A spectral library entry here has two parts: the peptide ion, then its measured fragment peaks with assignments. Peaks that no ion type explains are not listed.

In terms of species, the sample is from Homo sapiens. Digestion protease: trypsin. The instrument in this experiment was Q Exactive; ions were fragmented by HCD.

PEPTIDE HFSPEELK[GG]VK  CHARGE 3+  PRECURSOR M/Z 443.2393
{"mz": 102.056, "i": 69} [E immonium] {"mz": 110.072, "i": 100} [H immonium] {"mz": 120.081, "i": 35} [F immonium] {"mz": 129.103, "i": 81} [y1-H2O] {"mz": 130.087, "i": 41} [y1-NH3]
{"mz": 147.113, "i": 61} [y1] {"mz": 246.182, "i": 41} [y2] {"mz": 257.140, "i": 21} [a2] {"mz": 285.135, "i": 69} [b2] {"mz": 354.157, "i": 18} [b3-H2O]
{"mz": 372.168, "i": 91} [b3] {"mz": 488.321, "i": 58} [y3] {"mz": 598.265, "i": 21} [b5] {"mz": 601.406, "i": 24} [y4] {"mz": 727.307, "i": 15} [b6]
{"mz": 730.446, "i": 12} [y5]
Match probability: 0.99